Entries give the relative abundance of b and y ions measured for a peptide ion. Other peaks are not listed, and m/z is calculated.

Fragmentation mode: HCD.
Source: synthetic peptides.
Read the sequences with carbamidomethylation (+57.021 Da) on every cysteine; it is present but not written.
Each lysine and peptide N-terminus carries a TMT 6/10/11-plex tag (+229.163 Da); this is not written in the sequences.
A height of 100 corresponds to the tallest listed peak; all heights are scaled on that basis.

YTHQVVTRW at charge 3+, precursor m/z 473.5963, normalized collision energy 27
205.097;2 = y1
281.161;3 = y4++
316.174;22 = b3++
361.198;4 = y2
380.203;100 = b4++
393.234;6 = b1
394.724;4 = y6++
429.737;24 = b5++
462.246;28 = y3
463.254;10 = y7++
479.271;5 = b6++
494.281;34 = b2
513.778;1 = y8++
529.795;2 = b7++
561.314;70 = y4
607.846;2 = b8++
631.340;66 = b3
660.383;74 = y5
759.399;2 = b4
788.441;29 = y6

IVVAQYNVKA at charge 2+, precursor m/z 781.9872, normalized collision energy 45
343.254;100 = b1
442.323;79 = b2
447.313;25 = y2
541.391;43 = b3
546.381;11 = y3
612.428;27 = b4
660.424;9 = y4
740.487;19 = b5
823.488;7 = y5
903.550;4 = b6
951.546;3 = y6
1017.593;5 = b7

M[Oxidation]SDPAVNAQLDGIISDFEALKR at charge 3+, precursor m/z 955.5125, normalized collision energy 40
175.119;37 = y1
358.753;21 = y4++
377.206;14 = b1
423.274;2 = y5++
464.238;7 = b2
496.808;60 = y6++
532.377;9 = y2
554.322;5 = y7++
579.265;74 = b3
597.838;9 = y8++
645.461;9 = y3
654.380;19 = y9++
676.317;7 = b4
710.922;5 = y10++
716.498;37 = y4
739.432;49 = y11++
747.354;100 = b5
796.946;7 = y12++
845.541;12 = y5
846.423;42 = b6
853.488;5 = y13++
917.517;5 = y14++
953.036;5 = y15++
960.466;16 = b7
992.609;77 = y6
1010.057;5 = y16++
1031.503;14 = b8
1059.591;2 = y17++
1107.636;21 = y7
1143.636;9 = y19++
1159.562;7 = b9
1194.668;67 = y8
1307.752;51 = y9
1420.836;7 = y10
1477.858;42 = y11
1592.885;21 = y12
1705.969;9 = y13

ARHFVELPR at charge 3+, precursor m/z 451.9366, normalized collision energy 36
175.119;87 = y1
229.158;14 = b2++
272.172;17 = y2
297.687;7 = b3++
301.207;7 = b1
371.222;11 = b4++
385.256;34 = y3
420.756;16 = b5++
449.251;13 = y7++
457.308;10 = b2
485.277;100 = b6++
514.298;59 = y4
541.819;27 = b7++
590.345;9 = b8++
613.367;54 = y5
760.435;39 = y6
897.494;23 = y7
969.547;12 = b6
1082.631;2 = b7

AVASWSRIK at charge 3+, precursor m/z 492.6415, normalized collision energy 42
301.207;36 = b1
323.234;4 = y3++
366.750;2 = y4++
376.276;100 = y1
400.276;36 = b2
459.790;4 = y5++
471.313;48 = b3
489.360;49 = y2
494.282;17 = b7++
538.824;7 = y7++
550.824;2 = b8++
558.345;61 = b4
588.359;11 = y8++
732.493;3 = y4
744.424;9 = b5
831.456;10 = b6
918.572;3 = y5
1005.604;5 = y6
1076.641;4 = y7

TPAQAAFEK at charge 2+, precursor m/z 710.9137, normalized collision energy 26
331.218;86 = b1
376.276;20 = y1
499.308;6 = b3
505.318;10 = y2
545.808;22 = y8++
627.366;10 = b4
652.387;16 = y3
698.403;10 = b5
723.424;18 = y4
769.441;8 = b6
794.461;16 = y5
916.509;4 = b7
922.520;8 = y6
993.557;4 = y7
1045.552;12 = b8
1090.609;100 = y8

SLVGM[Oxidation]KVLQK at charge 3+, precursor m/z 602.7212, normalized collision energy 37
317.202;71 = b1
376.276;100 = y1
430.286;85 = b2
504.334;58 = y2
529.355;71 = b3
537.376;52 = y5++
545.838;18 = b6++
586.376;31 = b4
595.373;26 = b7++
617.418;87 = y3
639.404;21 = y7++
651.915;11 = b8++
688.939;16 = y8++
715.944;15 = b9++
716.487;44 = y4
1430.880;16 = b9

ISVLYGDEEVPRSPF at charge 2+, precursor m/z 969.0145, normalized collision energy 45
166.086;3 = y1
263.139;49 = y2
343.254;63 = b1
350.171;19 = y3
430.286;100 = b2
506.272;3 = y4
529.355;55 = b3
603.325;25 = y5
642.439;39 = b4
702.393;12 = y6
805.502;9 = b5
831.436;6 = y7
862.524;4 = b6
960.479;13 = y8
977.551;16 = b7
1075.505;1 = y9
1106.593;6 = b8
1132.527;3 = y10
1235.636;4 = b9
1295.590;2 = y11
1408.674;1 = y12
1507.743;1 = y13
1594.775;1 = y14

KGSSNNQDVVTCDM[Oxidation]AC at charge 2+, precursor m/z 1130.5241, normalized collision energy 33
179.048;9 = y1
250.086;13 = y2
397.121;12 = y3
512.148;12 = y4
587.428;18 = b1
644.450;3 = b2
645.346;100 = b8++
672.179;12 = y5
694.880;65 = b9++
731.482;5 = b3
744.415;65 = b10++
773.226;19 = y6
794.938;24 = b11++
818.514;3 = b4
872.295;5 = y7
874.954;8 = b12++
932.467;85 = b13++
971.363;3 = y8
1005.985;26 = b14++
1041.503;14 = b15++
1046.599;10 = b6
1174.658;11 = b7
1289.685;43 = b8
1388.753;33 = b9
1487.822;29 = b10
1588.870;4 = b11
1863.927;1 = b13

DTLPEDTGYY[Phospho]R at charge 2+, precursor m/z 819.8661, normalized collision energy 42
175.119;50 = y1
345.197;87 = b1
418.149;9 = y2
446.245;100 = b2
559.329;62 = b3
581.212;3 = y3
638.233;14 = y4
656.382;2 = b4
739.281;65 = y5
785.424;8 = b5
854.308;9 = y6
900.451;17 = b6
1058.520;5 = b8
1080.403;13 = y8
1193.487;2 = y9
1294.535;5 = y10
1464.613;2 = b10

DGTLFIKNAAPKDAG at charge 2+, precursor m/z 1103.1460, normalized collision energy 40
345.197;33 = b1
402.219;11 = b2
503.266;49 = b3
616.350;58 = b4
617.384;14 = b7++
619.361;9 = y4
665.398;4 = y9++
674.405;18 = b8++
709.924;14 = b9++
716.414;100 = y5
745.443;9 = b10++
763.419;62 = b5
787.451;21 = y6
858.488;15 = y7
876.503;25 = b6
972.531;13 = y8
1030.111;9 = b13++
1233.761;15 = b7
1329.789;9 = y9
1347.804;20 = b8
1418.841;12 = b9
1489.878;7 = b10

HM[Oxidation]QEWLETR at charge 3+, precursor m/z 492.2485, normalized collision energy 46
175.119;35 = y1
184.118;19 = b1++
257.636;10 = b2++
276.167;56 = y2
321.665;5 = b3++
367.229;100 = b1
386.186;1 = b4++
405.209;19 = y3
514.265;12 = b2
518.293;30 = y4
642.323;3 = b3
704.373;17 = y5
771.366;2 = b4
833.415;4 = y6

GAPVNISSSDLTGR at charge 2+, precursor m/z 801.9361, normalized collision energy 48
175.119;44 = y1
232.140;13 = y2
287.192;100 = b1
333.188;12 = y3
358.229;83 = b2
446.272;53 = y4
455.282;19 = b3
554.350;29 = b4
561.299;4 = y5
648.331;3 = y6
668.393;55 = b5
735.363;3 = y7
781.477;5 = b6
822.395;6 = y8
935.479;2 = y9
1049.522;2 = y10
1157.600;3 = b10
1245.643;2 = y12

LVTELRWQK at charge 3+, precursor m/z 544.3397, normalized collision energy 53
343.254;100 = b1
376.276;51 = y1
442.323;58 = b2
471.303;3 = b6++
480.303;6 = y5++
504.334;31 = y2
543.370;34 = b3
628.372;6 = b8++
672.413;40 = b4
690.414;18 = y3
785.497;9 = b5